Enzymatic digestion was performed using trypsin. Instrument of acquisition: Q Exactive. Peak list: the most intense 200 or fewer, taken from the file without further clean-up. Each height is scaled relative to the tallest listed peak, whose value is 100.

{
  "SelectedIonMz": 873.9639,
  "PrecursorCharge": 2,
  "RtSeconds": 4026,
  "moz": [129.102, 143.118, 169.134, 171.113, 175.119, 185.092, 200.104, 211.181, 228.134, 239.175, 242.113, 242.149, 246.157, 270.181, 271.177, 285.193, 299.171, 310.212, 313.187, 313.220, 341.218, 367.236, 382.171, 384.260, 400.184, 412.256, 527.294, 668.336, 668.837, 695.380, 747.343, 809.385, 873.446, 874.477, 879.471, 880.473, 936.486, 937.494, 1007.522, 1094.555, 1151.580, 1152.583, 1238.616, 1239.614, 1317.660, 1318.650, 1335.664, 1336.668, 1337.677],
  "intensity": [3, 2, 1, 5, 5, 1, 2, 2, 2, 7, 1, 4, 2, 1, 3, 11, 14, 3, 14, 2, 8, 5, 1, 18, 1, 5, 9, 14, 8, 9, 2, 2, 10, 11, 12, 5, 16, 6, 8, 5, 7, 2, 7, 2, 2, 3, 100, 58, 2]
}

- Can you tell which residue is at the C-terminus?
  The residue is arginine (R).

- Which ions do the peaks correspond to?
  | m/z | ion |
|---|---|
| 175.12 | y1 |
| 246.16 | y2 |
| 527.29 | y5 |
| 695.38 | y7 |
| 879.47 | y9 |
| 936.49 | y10 |
| 1007.52 | y11 |
| 1094.56 | y12 |
| 1151.58 | y13 |
| 1238.62 | y14 |
| 1335.66 | y15 |
| 668.34 | y15 2+ |
| 171.11 | b2 |
| 242.15 | b3 |
| 299.17 | b4 |
| 412.26 | b5 |
| 1317.66 | b16 |
| 1318.65 | y15-NH3 |
| 143.12 | a2 |
| 271.18 | a4 |
| 384.26 | a5 |
| 185.09 | internal PS |
| 200.10 | internal AAG |
| 242.11 | internal PSG |
| 313.19 | internal AAGL |
| 400.18 | internal PSGSA |
| 668.84 | y15 2+ iso1 |
| 880.47 | y9 iso1 |
| 937.49 | y10 iso1 |
| 1152.58 | y13 iso1 |
| 1239.61 | y14 iso1 |
| 1336.67 | y15 iso1 |
| 1337.68 | y15 iso2 |

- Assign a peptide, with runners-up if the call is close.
  VAAGLPSGSAGPSPAPSPAR - 99%

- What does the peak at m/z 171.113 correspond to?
  It is b2 at m/z 171.113: the first 2 residues (VA), charge 1+.

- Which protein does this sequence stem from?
  Caskin-1 (CASKIN1, F6QHA2, Macaca mulatta), residues 1286 to 1305.

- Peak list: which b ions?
  b2, b3, b4, b5 and b16.

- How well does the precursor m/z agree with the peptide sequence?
  Expected m/z 873.9603; deviation +4.1 ppm.